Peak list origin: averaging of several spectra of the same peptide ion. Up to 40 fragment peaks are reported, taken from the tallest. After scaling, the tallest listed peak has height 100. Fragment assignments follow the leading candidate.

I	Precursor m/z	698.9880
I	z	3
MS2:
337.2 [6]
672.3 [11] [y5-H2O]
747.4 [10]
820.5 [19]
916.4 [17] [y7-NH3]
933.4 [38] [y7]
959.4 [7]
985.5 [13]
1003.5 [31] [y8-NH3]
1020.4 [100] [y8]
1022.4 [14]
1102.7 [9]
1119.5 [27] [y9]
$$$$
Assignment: SLEM(ox)GVLTEVSNEEEQER (prob. 60%) or another sequence or form (prob. 40%)

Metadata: Organism(s): Escherichia coli. Fragmented by HCD. Fragments were measured at unit resolution, so match them within 0.5 m/z.